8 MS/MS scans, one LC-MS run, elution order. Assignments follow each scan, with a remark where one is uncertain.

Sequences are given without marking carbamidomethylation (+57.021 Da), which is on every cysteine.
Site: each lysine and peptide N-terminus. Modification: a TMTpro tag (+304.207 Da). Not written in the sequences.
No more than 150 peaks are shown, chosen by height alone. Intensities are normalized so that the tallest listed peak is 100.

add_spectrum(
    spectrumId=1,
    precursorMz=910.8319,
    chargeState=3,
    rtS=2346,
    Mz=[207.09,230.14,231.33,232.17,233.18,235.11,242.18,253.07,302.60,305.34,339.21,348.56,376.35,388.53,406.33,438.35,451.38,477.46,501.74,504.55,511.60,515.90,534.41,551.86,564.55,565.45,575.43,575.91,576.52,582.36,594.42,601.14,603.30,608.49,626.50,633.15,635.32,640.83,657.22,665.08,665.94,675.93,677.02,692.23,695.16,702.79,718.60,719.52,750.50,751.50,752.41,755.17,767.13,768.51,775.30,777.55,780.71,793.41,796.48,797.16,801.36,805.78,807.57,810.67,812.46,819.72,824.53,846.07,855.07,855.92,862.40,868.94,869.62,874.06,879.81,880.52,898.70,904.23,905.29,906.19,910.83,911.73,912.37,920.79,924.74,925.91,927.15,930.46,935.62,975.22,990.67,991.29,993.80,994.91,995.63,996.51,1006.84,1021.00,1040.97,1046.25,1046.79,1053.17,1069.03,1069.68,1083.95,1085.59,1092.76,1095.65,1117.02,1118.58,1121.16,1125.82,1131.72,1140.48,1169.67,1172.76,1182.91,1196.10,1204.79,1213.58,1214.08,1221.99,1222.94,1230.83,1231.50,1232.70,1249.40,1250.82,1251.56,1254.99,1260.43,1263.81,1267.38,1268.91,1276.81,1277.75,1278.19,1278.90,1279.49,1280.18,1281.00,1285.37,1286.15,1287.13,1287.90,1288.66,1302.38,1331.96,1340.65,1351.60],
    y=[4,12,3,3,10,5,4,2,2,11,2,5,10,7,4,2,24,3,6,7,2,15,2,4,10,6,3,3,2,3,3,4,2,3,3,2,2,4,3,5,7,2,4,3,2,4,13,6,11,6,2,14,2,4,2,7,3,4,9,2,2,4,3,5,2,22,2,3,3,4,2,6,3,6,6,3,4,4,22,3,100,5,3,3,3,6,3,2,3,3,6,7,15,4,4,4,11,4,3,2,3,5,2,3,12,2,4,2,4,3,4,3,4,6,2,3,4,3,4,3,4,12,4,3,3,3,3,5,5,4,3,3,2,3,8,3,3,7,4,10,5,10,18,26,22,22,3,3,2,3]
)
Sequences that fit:
1. AQVDKENDEVNEGELK selected as M+1 [0.99]
Calculated monoisotopic mass: 2728.4701 Da
Bonds covered: 10 of 15
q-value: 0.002
Taxon: Mus musculus
Fragment matches: 376.35 -> b1, 451.38 -> y1, 504.55 -> b2, 564.55 -> y2, 718.60 -> b4, 719.52 -> b4 M+1, 750.50 -> y4, 751.50 -> y4 M+1, 755.17 -> b8²⁺, 819.72 -> b9²⁺, 879.81 -> y5, 990.67 -> b12²⁺, 993.80 -> y6, 994.91 -> y6 M+1, 1006.84 -> y12²⁺, 1083.95 -> b14²⁺, 1092.76 -> y7, 1140.48 -> b15²⁺, 1221.99 -> y8, 1222.94 -> y8 M+1

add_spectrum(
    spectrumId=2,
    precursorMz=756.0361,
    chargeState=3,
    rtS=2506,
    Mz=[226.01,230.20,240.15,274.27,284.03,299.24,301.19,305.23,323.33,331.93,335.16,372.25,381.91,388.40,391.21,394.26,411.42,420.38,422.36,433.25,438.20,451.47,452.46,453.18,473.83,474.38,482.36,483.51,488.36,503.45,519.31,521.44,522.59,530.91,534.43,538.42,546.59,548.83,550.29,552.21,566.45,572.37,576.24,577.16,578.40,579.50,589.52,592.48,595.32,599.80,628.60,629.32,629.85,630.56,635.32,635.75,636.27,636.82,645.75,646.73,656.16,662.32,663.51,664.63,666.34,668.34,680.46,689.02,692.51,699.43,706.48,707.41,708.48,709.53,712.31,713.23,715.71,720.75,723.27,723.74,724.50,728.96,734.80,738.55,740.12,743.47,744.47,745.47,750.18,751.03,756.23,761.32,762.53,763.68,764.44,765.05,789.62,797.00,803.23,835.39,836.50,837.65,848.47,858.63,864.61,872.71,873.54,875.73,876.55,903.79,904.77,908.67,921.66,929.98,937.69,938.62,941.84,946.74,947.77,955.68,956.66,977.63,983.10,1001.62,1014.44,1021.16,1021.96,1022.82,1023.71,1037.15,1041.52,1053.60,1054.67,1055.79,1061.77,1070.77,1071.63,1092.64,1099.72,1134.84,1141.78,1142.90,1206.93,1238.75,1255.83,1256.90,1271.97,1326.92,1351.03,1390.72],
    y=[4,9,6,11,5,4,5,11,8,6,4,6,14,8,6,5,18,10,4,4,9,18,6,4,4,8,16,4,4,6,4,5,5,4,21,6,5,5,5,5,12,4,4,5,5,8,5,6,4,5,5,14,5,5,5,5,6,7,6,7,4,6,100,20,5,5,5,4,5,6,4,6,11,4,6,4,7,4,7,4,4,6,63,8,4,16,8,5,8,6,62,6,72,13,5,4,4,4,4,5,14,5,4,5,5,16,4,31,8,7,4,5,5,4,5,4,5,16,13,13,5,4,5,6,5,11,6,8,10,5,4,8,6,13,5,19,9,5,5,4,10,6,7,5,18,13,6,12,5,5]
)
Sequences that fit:
1. DNEVLANADM[+15.9949]ENFAHVR selected as M+1 [0.99]
Calculated monoisotopic mass: 2264.0816 Da
Bonds covered: 13 of 16
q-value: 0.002
Taxon: Mus musculus
Fragment matches: 274.27 -> y2, 381.91 -> b4²⁺, 411.42 -> y3, 420.38 -> b1, 482.36 -> y4, 483.51 -> y4 M+1, 534.43 -> b2, 566.45 -> b8²⁺, 629.32 -> y5, 663.51 -> b3, 664.63 -> b3 M+1, 743.47 -> y6, 744.47 -> y6 M+1, 762.53 -> b4, 763.68 -> b4 M+1, 872.71 -> y7, 873.54 -> y7 M+1, 875.73 -> b5, 876.55 -> b5 M+1, 946.74 -> b6, 1390.72 -> y12

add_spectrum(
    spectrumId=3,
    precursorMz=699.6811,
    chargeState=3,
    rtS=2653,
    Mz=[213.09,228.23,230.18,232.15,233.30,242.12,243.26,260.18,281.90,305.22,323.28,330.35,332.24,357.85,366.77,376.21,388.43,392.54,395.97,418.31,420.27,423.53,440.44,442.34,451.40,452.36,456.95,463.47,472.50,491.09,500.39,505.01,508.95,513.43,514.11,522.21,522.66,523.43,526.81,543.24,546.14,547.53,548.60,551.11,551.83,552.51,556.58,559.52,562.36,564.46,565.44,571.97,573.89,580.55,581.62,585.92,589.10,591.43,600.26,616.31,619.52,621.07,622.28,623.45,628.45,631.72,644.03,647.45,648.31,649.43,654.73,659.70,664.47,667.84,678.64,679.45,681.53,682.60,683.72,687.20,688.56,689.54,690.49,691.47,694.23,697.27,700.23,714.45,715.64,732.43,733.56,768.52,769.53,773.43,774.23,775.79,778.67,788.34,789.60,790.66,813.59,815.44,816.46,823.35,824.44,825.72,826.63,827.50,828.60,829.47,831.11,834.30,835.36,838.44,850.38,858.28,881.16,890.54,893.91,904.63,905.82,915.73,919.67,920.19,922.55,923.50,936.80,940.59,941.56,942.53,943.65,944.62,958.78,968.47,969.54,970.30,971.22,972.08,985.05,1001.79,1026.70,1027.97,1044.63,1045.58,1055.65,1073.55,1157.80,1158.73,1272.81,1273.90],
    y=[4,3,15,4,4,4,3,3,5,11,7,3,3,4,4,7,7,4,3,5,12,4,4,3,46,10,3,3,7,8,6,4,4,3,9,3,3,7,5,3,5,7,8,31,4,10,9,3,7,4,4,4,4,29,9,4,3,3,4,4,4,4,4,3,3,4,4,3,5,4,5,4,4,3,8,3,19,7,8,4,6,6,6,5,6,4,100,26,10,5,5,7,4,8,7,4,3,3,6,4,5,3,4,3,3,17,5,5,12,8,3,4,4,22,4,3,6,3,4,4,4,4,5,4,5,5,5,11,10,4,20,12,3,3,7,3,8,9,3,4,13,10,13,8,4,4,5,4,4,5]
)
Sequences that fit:
1. DMYNDTLN[+0.9840]GSTEK [0.85]
2. DMYN[+0.9840]DTLNGSTEK [0.10]
Calculated monoisotopic mass: 2096.0229 Da
Bonds covered: 12 of 12
Taxon: Mus musculus
Fragment matches (first sequence): 420.27 -> b1, 451.40 -> y1, 452.36 -> y1 M+1, 551.11 -> b2, 580.55 -> y2, 581.62 -> y2 M+1, 664.47 -> y3-NH3, 681.53 -> y3, 682.60 -> y3 M+1, 714.45 -> b3, 715.64 -> b3 M+1, 768.52 -> y4, 769.53 -> y4 M+1, 825.72 -> y5, 826.63 -> y5 M+1, 828.60 -> b4, 940.59 -> y6, 943.65 -> b5, 944.62 -> b5 M+1, 1044.63 -> b6, 1045.58 -> b6 M+1, 1157.80 -> b7, 1158.73 -> b7 M+1, 1272.81 -> b8

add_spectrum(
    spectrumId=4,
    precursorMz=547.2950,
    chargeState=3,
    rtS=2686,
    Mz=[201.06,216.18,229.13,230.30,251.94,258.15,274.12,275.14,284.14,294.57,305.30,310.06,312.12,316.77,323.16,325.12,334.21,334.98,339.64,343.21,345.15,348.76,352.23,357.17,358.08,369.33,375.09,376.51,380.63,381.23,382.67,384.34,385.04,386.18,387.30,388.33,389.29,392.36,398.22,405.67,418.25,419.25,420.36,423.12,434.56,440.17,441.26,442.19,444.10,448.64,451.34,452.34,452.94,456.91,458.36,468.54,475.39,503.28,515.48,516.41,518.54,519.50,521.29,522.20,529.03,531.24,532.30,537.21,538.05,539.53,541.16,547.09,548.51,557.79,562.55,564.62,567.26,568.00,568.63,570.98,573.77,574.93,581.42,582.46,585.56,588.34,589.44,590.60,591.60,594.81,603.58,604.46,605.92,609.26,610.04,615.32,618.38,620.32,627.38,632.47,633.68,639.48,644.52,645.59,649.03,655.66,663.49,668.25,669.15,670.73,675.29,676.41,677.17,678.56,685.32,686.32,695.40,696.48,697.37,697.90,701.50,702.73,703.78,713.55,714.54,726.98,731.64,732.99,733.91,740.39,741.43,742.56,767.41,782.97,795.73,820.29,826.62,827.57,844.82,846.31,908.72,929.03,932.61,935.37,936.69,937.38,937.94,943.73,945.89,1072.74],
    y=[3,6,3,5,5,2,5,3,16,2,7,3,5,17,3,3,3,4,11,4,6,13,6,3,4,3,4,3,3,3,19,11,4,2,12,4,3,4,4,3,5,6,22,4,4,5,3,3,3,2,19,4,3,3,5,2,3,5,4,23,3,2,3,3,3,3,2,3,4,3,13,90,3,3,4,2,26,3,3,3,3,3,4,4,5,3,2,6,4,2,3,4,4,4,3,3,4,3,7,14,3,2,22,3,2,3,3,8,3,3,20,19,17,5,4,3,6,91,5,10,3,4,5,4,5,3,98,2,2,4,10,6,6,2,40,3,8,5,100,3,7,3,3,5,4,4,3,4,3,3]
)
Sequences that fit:
1. DM[+15.9949]EVLSQEIVR selected as M+1 [0.99]
Calculated monoisotopic mass: 1637.8619 Da
Bonds covered: 8 of 10
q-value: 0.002
Taxon: Mus musculus
Fragment matches: 348.76 -> b3²⁺, 387.30 -> y3, 388.33 -> y3 M+1, 420.36 -> b1, 516.41 -> y4, 541.16 -> precursor-H2O³⁺, 567.26 -> b2, 644.52 -> y5, 645.59 -> y5 M+1, 696.48 -> b3, 697.37 -> b3 M+1, 731.64 -> y6, 795.73 -> b4, 844.82 -> y7, 943.73 -> y8, 1072.74 -> y9

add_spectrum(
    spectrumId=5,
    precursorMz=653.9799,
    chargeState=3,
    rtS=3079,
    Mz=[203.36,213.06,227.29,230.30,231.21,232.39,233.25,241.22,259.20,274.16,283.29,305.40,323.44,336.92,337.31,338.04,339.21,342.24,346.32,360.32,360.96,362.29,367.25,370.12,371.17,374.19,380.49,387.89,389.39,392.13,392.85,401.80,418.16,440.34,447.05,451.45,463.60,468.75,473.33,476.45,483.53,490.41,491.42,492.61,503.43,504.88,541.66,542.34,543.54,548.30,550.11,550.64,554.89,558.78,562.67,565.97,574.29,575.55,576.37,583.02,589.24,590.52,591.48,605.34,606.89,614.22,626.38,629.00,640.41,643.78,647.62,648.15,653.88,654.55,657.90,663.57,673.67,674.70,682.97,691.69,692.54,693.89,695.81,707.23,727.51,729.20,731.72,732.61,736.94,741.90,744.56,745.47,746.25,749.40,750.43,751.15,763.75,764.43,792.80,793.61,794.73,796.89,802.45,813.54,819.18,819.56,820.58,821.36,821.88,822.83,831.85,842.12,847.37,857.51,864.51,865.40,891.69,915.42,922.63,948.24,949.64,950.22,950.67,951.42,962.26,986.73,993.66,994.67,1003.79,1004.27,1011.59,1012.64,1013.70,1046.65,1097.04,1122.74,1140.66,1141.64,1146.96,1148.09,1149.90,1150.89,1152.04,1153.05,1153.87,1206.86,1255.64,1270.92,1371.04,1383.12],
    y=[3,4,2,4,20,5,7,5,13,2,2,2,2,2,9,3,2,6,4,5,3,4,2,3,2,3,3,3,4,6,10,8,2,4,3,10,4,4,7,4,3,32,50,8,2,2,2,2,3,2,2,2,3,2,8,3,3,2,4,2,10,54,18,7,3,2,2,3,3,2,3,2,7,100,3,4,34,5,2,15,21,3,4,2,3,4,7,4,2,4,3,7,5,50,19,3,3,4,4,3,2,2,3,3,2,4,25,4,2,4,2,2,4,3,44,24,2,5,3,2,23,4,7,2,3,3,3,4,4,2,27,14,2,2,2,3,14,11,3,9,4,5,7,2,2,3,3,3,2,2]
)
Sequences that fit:
1. SVVTEEFN[+0.9840]GSDWER [0.98]
Calculated monoisotopic mass: 1958.9182 Da
Bonds covered: 10 of 13
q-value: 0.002
Taxon: Mus musculus
Fragment matches: 473.33 -> y3-NH3, 490.41 -> y3, 491.42 -> b2, 492.61 -> b2 M+1, 562.67 -> a3 or y9-NH3²⁺, 590.52 -> b3, 591.48 -> b3 M+1, 605.34 -> y4, 691.69 -> b4, 692.54 -> y5, 749.40 -> y6, 750.43 -> y6 M+1, 820.58 -> b5, 864.51 -> y7, 865.40 -> y7 M+1, 949.64 -> b6, 1011.59 -> y8, 1012.64 -> y8 M+1, 1140.66 -> y9, 1141.64 -> y9 M+1

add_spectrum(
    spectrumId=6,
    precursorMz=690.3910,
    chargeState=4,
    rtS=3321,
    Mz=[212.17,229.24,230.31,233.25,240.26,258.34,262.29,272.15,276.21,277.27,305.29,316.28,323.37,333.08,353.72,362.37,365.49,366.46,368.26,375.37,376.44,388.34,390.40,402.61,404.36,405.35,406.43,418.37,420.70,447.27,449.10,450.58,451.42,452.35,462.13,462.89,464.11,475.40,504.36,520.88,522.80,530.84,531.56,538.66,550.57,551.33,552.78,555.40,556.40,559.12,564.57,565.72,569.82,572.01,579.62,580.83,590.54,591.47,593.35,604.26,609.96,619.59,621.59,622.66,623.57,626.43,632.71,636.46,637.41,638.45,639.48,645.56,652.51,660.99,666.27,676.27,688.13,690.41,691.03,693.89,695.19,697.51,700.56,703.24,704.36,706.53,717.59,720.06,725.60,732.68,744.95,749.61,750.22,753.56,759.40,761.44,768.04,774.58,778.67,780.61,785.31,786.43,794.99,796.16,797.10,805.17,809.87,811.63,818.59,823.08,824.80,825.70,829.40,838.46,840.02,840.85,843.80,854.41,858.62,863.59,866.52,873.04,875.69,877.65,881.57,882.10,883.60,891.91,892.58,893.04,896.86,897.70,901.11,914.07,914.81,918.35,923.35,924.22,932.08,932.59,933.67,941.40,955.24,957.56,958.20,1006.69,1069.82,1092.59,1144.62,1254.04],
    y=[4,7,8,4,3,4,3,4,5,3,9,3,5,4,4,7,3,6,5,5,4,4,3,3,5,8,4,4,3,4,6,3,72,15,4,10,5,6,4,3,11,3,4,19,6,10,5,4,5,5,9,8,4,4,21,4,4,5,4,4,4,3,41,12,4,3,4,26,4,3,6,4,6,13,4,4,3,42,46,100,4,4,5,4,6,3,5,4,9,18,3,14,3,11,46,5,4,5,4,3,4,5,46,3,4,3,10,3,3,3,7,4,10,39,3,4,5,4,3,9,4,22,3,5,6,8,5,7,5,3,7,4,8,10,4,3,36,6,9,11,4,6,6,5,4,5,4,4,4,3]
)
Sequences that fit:
1. AVTRPTGGIIDMASSTFQGIK [0.99]
Calculated monoisotopic mass: 2757.5344 Da
Bonds covered: 12 of 20
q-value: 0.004
Taxon: Mus musculus
Fragment matches: 451.42 -> y1, 452.35 -> y1 M+1, 475.40 -> b2, 522.80 -> b8²⁺, 564.57 -> y2, 579.62 -> b9²⁺, 621.59 -> y3, 622.66 -> y3 M+1, 693.89 -> b11²⁺, 732.68 -> b4, 749.61 -> y4, 759.40 -> b12²⁺, 838.46 -> b14²⁺, 923.35 -> b16-H2O²⁺, 932.08 -> b16²⁺

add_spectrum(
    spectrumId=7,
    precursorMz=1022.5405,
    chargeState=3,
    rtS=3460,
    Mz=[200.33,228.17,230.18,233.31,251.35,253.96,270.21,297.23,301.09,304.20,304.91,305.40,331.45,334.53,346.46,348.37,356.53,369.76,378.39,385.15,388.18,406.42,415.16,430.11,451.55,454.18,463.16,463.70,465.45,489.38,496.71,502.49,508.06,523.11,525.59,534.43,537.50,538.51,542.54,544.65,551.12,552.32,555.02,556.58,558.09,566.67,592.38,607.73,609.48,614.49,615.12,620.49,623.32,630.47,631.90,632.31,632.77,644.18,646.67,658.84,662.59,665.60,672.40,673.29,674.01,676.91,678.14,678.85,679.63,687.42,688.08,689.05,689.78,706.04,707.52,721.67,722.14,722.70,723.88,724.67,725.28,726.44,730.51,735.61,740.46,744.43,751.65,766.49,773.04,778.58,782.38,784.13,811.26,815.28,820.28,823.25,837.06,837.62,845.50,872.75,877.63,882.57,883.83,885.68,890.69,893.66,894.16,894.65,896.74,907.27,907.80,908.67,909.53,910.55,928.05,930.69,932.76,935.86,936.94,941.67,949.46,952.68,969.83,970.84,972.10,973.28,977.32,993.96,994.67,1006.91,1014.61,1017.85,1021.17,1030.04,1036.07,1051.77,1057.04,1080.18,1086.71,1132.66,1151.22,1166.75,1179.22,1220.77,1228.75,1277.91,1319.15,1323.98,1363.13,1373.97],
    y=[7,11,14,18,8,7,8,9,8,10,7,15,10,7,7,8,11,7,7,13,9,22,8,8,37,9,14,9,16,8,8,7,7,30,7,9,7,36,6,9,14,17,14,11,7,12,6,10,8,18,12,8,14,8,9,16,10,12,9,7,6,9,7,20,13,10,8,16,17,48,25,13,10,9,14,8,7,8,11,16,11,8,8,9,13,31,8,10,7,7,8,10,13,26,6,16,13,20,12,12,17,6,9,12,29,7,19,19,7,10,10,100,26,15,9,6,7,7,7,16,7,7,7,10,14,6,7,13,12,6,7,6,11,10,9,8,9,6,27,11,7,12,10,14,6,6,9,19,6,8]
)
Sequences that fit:
1. TGPFAEHSNQLWNISAVPSWSK selected as M+1 [0.40]
2. TGPFAEHSNQLWN[+0.9840]ISAVPSWSK [0.25]
3. TGPFAEHSN[+0.9840]QLWNISAVPSWSK [0.05]
Fragment matches (first sequence): 378.39 -> a1, 406.42 -> b1, 451.55 -> y1, 523.11 -> b7²⁺, 538.51 -> y2, 542.54 -> b3-H2O, 566.67 -> b8²⁺, 687.42 -> b10²⁺, 707.52 -> b4, 724.67 -> y3, 778.58 -> b5, 837.06 -> b12²⁺, 894.16 -> b13²⁺, 908.67 -> y5, 909.53 -> y5 M+1, 1228.75 -> b9-NH3

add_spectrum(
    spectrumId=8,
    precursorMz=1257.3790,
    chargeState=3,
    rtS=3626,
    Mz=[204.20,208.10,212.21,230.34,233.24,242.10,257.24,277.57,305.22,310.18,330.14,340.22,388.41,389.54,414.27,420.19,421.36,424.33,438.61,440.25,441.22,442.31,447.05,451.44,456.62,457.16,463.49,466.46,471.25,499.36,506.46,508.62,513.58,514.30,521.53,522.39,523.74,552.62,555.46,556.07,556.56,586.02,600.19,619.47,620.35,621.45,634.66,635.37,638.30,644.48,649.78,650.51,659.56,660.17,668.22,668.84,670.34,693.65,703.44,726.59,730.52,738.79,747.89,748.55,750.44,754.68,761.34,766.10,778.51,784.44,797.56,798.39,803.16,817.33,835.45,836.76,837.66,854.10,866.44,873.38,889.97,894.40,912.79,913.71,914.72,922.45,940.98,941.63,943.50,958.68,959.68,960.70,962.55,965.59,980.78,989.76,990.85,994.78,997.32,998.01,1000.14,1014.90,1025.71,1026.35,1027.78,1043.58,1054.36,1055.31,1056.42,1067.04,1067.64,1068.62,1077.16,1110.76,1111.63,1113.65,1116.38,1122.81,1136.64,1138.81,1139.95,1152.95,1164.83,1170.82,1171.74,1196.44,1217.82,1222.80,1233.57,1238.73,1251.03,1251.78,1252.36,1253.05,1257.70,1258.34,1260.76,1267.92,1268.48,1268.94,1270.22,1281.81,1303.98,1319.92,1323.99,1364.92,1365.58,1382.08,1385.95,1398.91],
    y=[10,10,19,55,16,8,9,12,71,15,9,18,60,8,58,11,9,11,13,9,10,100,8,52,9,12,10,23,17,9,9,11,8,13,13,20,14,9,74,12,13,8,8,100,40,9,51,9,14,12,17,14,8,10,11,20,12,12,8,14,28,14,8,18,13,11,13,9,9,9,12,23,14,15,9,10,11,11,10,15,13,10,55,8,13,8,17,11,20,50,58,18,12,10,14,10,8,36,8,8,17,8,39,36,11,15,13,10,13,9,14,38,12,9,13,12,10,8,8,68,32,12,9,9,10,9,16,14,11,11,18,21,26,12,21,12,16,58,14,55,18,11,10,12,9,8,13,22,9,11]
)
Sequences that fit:
1. HLIEDLIIESSKFPAAQPPDPNQPAK selected as M+2 [0.98]
Calculated monoisotopic mass: 3767.1079 Da
Bonds covered: 12 of 25
Taxon: Mus musculus
Fragment matches: 414.27 -> a1, 442.31 -> b1, 451.44 -> y1, 513.58 -> b6²⁺, 522.39 -> y2, 555.46 -> b2, 586.02 -> y8²⁺, 619.47 -> y3, 620.35 -> y3 M+1, 634.66 -> y9²⁺, 650.51 -> b3-H2O, 730.52 -> y4-NH3, 797.56 -> b4, 941.63 -> y6-NH3, 958.68 -> y6, 1025.71 -> b6, 1116.38 -> b14²⁺, 1138.81 -> b7, 1139.95 -> b7 M+1, 1170.82 -> y8, 1267.92 -> y9

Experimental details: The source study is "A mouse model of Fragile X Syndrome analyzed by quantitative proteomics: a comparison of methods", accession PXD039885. Sample source (organism): Mus musculus. Conditions of this sample: material: cerebellum; tmt mix: wild type and Fmr1 knockout. Proteolytic enzyme: trypsin. Fragmentation by HCD; spectra measured on Orbitrap Eclipse. Low-resolution MS/MS; allow 0.5 m/z on fragment masses.